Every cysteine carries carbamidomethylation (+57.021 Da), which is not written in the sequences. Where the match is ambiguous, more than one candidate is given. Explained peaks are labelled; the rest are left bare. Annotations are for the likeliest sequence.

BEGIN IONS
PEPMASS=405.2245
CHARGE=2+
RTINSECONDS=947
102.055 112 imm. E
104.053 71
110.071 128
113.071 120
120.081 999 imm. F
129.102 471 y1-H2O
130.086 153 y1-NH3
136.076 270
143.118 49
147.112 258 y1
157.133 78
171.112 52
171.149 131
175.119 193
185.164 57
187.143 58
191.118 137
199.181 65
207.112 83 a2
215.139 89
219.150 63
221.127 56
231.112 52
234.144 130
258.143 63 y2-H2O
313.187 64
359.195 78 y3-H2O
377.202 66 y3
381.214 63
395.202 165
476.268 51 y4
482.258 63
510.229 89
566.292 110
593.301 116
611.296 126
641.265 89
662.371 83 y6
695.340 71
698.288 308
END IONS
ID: FSVVTEK - 0.95
Modifications: none
Chemical formula: C37H60N8O12
Calculated monoisotopic mass: 808.4331 Da
Error: +1.7 ppm
Bonds covered: 4 of 6
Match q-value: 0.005
Order not shown by the fragments: S2-V3, T5-E6

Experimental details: Source species: Arabidopsis thaliana. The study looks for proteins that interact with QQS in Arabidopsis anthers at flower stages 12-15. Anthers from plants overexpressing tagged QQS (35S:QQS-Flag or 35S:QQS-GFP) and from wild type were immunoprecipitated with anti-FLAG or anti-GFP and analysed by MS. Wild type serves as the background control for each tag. Sample details: material: anthers; time: flower stage 12-15; genotype: QQS overexpression (35S:QQS-Flag); extract: anti-FLAG immunoprecipitation. Cleavage enzyme: trypsin. For these measurements the instrument was LTQ and fragmentation was done by HCD.